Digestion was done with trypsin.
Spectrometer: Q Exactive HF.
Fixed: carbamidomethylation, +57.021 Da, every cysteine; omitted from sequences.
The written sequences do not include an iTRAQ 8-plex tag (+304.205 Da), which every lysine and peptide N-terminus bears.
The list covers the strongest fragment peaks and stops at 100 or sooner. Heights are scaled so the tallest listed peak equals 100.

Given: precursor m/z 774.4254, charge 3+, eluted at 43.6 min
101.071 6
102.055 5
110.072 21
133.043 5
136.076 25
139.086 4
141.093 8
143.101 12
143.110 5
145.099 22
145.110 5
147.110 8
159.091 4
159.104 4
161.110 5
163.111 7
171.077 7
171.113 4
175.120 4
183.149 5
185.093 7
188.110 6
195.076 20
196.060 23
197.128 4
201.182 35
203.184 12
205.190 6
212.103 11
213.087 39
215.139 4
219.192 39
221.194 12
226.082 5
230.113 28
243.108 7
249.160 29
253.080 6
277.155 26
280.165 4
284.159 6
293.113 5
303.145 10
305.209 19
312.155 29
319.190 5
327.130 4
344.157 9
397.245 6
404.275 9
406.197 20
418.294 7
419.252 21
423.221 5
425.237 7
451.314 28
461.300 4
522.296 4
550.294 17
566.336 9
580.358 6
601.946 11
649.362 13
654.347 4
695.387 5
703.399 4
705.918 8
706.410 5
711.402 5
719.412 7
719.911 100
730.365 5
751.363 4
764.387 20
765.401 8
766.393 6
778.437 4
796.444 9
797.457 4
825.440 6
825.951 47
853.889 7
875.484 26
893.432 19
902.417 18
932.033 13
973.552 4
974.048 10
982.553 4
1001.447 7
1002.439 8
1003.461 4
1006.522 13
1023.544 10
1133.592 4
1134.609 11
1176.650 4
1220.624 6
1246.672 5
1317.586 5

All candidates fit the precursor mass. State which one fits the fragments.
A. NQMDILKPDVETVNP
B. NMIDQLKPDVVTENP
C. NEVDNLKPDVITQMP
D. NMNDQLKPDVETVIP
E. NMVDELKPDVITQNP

Choice E (NMVDELKPDVITQNP). Number of matched b and y ions: 2 for A, 3 for B, 3 for C, 2 for D and 12 for E.

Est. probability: 0.99
Annotated peaks:
230.113  y2
419.252  b1
550.294  b2
649.362  b3
764.387  b4
893.432  b5
1006.522  b6
719.911  b7++
825.951  b9++
875.484  b10++
932.033  b11++
982.553  b12++
212.103  y2-H2O
213.087  y2-NH3
654.347  y6-NH3
705.918  y10-H2O++
706.410  y10-NH3++
711.402  b7-NH3++
973.552  b12-H2O++
974.048  b12-NH3++
522.296  a2
312.155  int. PDV
344.157  int. TQN
425.237  int. PDVI
101.071  imm. Q
102.055  imm. E
305.209  cleaved tag